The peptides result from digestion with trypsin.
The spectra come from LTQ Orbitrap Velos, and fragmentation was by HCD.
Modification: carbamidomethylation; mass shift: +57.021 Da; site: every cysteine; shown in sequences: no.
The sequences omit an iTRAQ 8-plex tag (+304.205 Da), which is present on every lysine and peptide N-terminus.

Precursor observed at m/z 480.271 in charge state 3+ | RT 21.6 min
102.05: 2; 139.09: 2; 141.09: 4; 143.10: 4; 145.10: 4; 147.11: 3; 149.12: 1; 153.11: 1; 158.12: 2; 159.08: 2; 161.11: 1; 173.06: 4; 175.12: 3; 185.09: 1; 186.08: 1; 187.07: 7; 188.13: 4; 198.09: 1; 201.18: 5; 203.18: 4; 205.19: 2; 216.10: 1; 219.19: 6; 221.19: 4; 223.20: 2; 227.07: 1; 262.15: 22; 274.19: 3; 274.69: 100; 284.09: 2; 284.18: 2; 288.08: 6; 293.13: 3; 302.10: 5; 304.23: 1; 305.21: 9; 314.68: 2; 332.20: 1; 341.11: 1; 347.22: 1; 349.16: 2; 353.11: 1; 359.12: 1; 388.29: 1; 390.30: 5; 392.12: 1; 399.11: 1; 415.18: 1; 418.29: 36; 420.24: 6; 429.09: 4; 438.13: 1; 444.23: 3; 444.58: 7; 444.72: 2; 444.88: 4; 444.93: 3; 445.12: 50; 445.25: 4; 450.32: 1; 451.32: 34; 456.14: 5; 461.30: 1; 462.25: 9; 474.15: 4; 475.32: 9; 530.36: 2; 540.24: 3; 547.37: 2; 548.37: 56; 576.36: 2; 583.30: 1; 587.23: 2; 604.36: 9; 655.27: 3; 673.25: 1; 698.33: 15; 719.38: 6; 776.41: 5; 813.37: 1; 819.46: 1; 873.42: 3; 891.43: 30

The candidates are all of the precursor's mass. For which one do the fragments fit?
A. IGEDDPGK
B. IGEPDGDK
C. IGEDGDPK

Select C (IGEDGDPK).

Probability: 99%
Annotation:
m/z 451.32: y1
m/z 548.37: y2
m/z 274.69: y2^2
m/z 332.20: y3^2
m/z 418.29: b1
m/z 475.32: b2
m/z 604.36: b3
m/z 719.38: b4
m/z 776.41: b5
m/z 891.43: b6
m/z 530.36: y2-H2O
m/z 873.42: b6-H2O
m/z 390.30: a1
m/z 576.36: a3
m/z 159.08: int. GE-CO
m/z 173.06: int. DG
m/z 187.07: int. GE
m/z 284.09: int. GED-H2O
m/z 288.08: int. DGD
m/z 302.10: int. GED
m/z 359.12: int. GEDG
m/z 102.05: imm E
m/z 305.21: cleaved tag